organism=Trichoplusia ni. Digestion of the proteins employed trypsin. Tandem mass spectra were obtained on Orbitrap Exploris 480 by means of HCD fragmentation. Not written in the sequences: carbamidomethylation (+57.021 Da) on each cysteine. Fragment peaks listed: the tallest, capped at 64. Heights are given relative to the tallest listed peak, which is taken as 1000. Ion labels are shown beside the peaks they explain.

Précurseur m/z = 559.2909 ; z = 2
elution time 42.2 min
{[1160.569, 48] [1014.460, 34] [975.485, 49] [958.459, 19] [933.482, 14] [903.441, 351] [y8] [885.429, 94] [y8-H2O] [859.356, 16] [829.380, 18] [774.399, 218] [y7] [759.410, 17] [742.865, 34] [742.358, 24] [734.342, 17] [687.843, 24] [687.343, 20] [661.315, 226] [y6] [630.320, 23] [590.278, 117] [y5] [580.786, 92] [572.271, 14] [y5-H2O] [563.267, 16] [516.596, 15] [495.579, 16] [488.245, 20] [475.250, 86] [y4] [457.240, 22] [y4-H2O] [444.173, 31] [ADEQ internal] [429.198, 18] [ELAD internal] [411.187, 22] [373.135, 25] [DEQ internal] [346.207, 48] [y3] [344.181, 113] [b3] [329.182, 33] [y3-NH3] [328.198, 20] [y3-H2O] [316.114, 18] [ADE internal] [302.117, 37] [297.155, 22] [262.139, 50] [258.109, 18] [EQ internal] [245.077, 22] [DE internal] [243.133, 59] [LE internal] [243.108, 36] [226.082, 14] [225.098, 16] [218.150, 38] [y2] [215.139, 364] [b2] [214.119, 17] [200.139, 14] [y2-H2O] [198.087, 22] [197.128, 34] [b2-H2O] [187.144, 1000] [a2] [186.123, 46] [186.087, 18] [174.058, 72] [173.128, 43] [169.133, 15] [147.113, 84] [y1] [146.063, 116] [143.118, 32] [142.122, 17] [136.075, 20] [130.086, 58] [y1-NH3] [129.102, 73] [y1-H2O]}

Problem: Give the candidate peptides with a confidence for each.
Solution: TLELADEQAK
Estimated confidence: confident, 99%

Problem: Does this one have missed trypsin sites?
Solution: No missed cleavages.

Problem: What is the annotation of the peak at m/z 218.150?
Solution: The ion y2 gives the peak at m/z 218.150; it corresponds to the last 2 residues (AK), charge 1+.

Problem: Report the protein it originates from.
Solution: Mediator of RNA polymerase II transcription subunit 4 (LOC113496803, A0A7E5VUE4), residues 59 to 68.